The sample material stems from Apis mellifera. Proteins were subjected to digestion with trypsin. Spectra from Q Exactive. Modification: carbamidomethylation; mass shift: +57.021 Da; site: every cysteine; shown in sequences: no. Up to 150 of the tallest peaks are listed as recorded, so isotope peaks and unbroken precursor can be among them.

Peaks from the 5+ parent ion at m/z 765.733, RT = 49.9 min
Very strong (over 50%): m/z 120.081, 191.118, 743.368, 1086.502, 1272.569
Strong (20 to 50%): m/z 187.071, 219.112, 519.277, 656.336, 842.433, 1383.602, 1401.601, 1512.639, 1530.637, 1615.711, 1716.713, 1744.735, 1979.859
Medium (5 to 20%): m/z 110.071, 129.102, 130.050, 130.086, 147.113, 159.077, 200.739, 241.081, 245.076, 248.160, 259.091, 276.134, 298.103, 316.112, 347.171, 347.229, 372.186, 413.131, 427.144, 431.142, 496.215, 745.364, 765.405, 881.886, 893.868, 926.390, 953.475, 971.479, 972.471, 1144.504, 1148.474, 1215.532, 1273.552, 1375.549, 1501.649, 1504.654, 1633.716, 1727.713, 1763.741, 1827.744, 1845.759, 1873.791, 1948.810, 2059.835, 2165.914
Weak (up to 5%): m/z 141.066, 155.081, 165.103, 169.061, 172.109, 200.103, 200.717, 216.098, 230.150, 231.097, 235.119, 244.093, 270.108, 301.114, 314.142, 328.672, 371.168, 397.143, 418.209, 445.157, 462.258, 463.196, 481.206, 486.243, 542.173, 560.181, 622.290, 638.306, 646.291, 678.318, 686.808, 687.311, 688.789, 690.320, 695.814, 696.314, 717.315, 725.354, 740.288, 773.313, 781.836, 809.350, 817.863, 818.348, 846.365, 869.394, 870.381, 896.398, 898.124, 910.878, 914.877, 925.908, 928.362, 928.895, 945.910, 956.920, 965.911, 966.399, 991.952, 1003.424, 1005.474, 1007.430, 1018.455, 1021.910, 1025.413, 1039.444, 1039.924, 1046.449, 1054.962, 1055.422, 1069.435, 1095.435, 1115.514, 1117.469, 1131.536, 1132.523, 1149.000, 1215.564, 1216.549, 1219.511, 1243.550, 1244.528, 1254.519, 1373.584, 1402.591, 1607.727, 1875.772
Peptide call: AFQANTTPHHHHVEENEEGEEEGEDEVSHGDVTK
How sure: very strong
PTMs: none
Chemical formula: C158H230N48O64
Share of listed intensity explained: 70%
Backbone bonds with an ion: 23 of 33
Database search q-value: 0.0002
From protein: Moesin/ezrin/radixin homolog 1 (LOC412799, A0A7M7LRJ2)
Protein positions: 467-500
Observed mass: 3823.629 Da
Residues the ladder does not order: A1-F2, N5-H12, V13-E14, E15-N16
Annotation: 110.07 [immonium H], 120.08 [immonium F], 129.10 [y1-H2O+], 130.09 [y1-NH3+], 147.11 [y1+], 159.08 [EG-CO internal], 169.06 [EG-H2O internal], 172.11 [QA-CO internal], 187.07 [EG internal], 191.12 [a2+], 200.10 [QA internal], 216.10 [NT internal], 219.11 [b2+], 230.15 [y2-H2O+], 231.10 [EE-CO internal], 235.12 [PH internal], 241.08 [EE-H2O internal], 244.09 [EN internal], 245.08 [ED internal], 248.16 [y2+], 259.09 [EE internal], 276.13 [FQ internal], 298.10 [EEG-H2O internal], 314.14 [QAN internal], 316.11 [EEG internal], 328.67 [y6++], 347.17 [b3+], 347.23 [y3+], 372.19 [y7++], 397.14 [SHGD internal], 418.21 [b4+], 431.14 [EGED internal], 445.16 [EEGE internal], 462.26 [y4+], 486.24 [y9++], 519.28 [y5+], 646.29 [PHHHH internal], 656.34 [y6+], 690.32 [b12++], 717.32 [b7-NH3+], 725.35 [y7-H2O+], 743.37 [y7+], 745.36 [PHHHHV internal], 842.43 [y8+], 914.88 [y17-NH3++], 925.91 [b16++], 953.48 [y9-H2O+], 971.48 [y9+], 1046.45 [b18-NH3++], 1054.96 [b18++], 1086.50 [y10+], 1215.53 [y11+], 1272.57 [y12+], 1383.60 [y13-H2O+], 1401.60 [y13+], 1512.64 [y14-H2O+], 1530.64 [y14+], 1607.73 [b14+], 1716.71 [y16+], 1827.74 [y17-H2O+], 1845.76 [y17+], 1979.86 [b17+], 2165.91 [b19+]